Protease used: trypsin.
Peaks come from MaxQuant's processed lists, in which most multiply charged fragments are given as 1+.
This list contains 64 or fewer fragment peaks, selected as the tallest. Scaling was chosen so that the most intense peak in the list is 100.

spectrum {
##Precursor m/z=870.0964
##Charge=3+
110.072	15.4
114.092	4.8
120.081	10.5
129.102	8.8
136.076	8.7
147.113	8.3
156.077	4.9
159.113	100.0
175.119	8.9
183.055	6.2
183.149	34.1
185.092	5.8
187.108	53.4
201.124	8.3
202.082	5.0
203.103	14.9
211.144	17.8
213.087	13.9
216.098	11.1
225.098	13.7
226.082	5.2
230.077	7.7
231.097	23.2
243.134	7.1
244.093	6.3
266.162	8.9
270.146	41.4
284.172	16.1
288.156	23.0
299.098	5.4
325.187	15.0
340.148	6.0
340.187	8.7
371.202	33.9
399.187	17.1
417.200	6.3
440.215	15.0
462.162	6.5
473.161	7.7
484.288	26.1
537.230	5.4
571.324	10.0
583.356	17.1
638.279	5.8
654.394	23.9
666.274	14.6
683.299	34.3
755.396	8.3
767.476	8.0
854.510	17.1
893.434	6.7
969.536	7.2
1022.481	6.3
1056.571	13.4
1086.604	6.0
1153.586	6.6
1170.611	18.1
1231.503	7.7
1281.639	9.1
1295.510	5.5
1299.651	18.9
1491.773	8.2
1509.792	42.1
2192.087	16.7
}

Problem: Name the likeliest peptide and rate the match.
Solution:
- SVTEPLNDNEPIENSDSLAVISHK, probability 0.99

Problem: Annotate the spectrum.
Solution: imm(H) 110.072, y1-18 129.102, y1 147.113, a2 159.113, int. PL-28 183.149, b2 187.108, int. VT 201.124, int. NS 202.082, int. TE-28 203.103, int. PL 211.144, int. TE-18 213.087, int. NE-28 216.098, int. SH 225.098, int. NE-18 226.082, int. ND 230.077, int. TE 231.097, int. IE 243.134, int. NE 244.093, y2-18 266.162, b3-18 270.146, y2 284.172, b3 288.156, int. PLN 325.187, int. EPL 340.187, y3 371.202, b4-18 399.187, b4 417.200, int. PLND 440.215, int. NDNE 473.161, y4 484.288, y5 583.356, y6 654.394, int. PLNDNE 683.299, y14^2+ 755.396, y7 767.476, y8 854.510, y9 969.536, y10 1056.571, y11-17 1153.586, y11 1170.611, y12-18 1281.639, y12 1299.651, y14-18 1491.773, y14 1509.792, y20 2192.087